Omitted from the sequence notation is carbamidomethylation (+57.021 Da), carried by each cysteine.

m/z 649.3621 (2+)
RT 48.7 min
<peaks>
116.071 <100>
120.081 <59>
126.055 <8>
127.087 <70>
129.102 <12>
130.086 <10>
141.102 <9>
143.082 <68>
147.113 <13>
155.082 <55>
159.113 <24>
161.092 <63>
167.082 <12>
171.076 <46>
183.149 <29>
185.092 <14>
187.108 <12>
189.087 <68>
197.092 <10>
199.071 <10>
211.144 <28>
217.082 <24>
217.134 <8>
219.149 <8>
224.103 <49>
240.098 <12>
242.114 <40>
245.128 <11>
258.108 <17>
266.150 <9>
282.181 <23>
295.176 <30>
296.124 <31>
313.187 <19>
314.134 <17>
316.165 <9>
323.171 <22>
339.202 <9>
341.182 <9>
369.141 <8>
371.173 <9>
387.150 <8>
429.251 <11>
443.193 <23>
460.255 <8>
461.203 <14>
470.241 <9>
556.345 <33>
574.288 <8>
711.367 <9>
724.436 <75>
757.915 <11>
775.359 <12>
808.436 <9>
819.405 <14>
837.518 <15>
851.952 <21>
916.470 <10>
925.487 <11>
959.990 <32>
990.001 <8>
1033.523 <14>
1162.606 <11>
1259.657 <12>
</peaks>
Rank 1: DPTFIPAPIQAK - probable, 85%
Modified residues: none | Monoisotopic mass: 1296.7078 Da | Backbone bonds with an ion: 5 of 11 | Organism: Homo sapiens | Measured neutral mass: 1296.710 Da
Peak assignments:
<peaks>
116.071 <100> unassigned
120.081 <59> F immonium
126.055 <8> unassigned
127.087 <70> unassigned
129.102 <12> y1-18
130.086 <10> y1-17
141.102 <9> unassigned
143.082 <68> unassigned
147.113 <13> y1
155.082 <55> unassigned
159.113 <24> unassigned
161.092 <63> unassigned
167.082 <12> unassigned
171.076 <46> unassigned
183.149 <29> unassigned
185.092 <14> a2
187.108 <12> unassigned
189.087 <68> unassigned
197.092 <10> unassigned
199.071 <10> unassigned
211.144 <28> unassigned
217.082 <24> unassigned
217.134 <8> unassigned
219.149 <8> unassigned
224.103 <49> unassigned
240.098 <12> unassigned
242.114 <40> unassigned
245.128 <11> unassigned
258.108 <17> unassigned
266.150 <9> int(PAP)
282.181 <23> int(IPA)
295.176 <30> unassigned
296.124 <31> b3-18
313.187 <19> int(IQA)
314.134 <17> b3
316.165 <9> unassigned
323.171 <22> unassigned
339.202 <9> int(PIQ)
341.182 <9> unassigned
369.141 <8> unassigned
371.173 <9> unassigned
387.150 <8> unassigned
429.251 <11> int(FIPA)
443.193 <23> b4-18
460.255 <8> unassigned
461.203 <14> b4
470.241 <9> unassigned
556.345 <33> y5
574.288 <8> b5
711.367 <9> unassigned
724.436 <75> y7
757.915 <11> unassigned
775.359 <12> unassigned
808.436 <9> unassigned
819.405 <14> unassigned
837.518 <15> y8
851.952 <21> unassigned
916.470 <10> unassigned
925.487 <11> unassigned
959.990 <32> unassigned
990.001 <8> unassigned
1033.523 <14> unassigned
1162.606 <11> unassigned
1259.657 <12> unassigned
</peaks>

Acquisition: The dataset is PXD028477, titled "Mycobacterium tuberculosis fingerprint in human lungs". The study's record names Homo sapiens and Mycobacterium tuberculosis H37Rv. Conditions of this sample: material: exhaled breath condensate; extract: total protein, trypsin digest. The peptides come from proteins digested with trypsin. These spectra were measured on Q Exactive HF-X.